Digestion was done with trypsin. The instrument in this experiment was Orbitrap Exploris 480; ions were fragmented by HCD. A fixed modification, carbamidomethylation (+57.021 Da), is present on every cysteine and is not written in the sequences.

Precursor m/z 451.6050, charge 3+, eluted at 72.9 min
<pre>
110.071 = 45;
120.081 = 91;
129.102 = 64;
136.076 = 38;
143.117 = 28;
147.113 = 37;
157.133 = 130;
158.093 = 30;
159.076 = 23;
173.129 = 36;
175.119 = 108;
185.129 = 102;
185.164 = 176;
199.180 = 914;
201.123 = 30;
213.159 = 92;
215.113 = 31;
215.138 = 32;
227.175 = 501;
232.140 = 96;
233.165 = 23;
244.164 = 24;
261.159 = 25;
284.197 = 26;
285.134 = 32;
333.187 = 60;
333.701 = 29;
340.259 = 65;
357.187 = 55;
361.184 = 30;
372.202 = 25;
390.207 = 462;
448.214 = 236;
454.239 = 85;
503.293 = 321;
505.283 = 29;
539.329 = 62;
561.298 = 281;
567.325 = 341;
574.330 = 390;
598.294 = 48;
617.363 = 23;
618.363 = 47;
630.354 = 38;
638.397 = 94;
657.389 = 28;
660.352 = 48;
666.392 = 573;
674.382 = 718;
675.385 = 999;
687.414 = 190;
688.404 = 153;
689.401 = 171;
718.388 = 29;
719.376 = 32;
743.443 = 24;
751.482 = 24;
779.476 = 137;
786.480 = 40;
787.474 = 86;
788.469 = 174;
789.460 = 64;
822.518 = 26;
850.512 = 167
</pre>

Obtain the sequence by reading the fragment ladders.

The precursor m/z of 451.6050 at charge 3+ translates to a neutral mass of 1351.793 Da.

y series read C-terminus first; origin at water plus a proton (19.018):
y1 175.119: +156.101 = R
y2 232.140: +57.021 = G
y3 333.187: +101.047 = T
y4 390.207: +57.020 = G
y5 503.293: +113.086 = L/I
y6 574.330: +71.037 = A
y7 687.414: +113.084 = L/I
y8 786.480: +99.066 = V
The last y ion falls 566.32 short of MH+, which corresponds to a gap of unknown composition

b ions read from the N-terminal end; the starting point is a proton (1.007):
b? 357.187: +356.180 = a gap of unknown composition
b? 454.239: +97.052 = P
b? 567.325: +113.086 = L/I
b? 666.392: +99.067 = V
b? 779.476: +113.084 = L/I
b? 850.512: +71.036 = A

Partial sequence: [356.180]PLVLALGTGR. Leu and Ile weigh the same, so both are written L.

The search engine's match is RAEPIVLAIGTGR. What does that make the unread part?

356.180 Da is RAE, whose residues add up to 356.181.
The peptide's calculated mass is 1351.794 Da.

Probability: 0.99
Assignments: b6 (666.392); y4 (390.207); y6 (574.330); b5 (567.325); y5 (503.293); y7 (687.414); b8 (850.512); b7 (779.476); y1 (175.119); y2 (232.140); a6 (638.397); b4 (454.239); a5 (539.329); y3 (333.187); b3 (357.187); y8 (786.480); y2-NH3 (215.113); y1-NH3 (158.093); b6^2 (333.701); int. VLA (284.197); a8 (822.518); y4-H2O (372.202); a7 (751.482)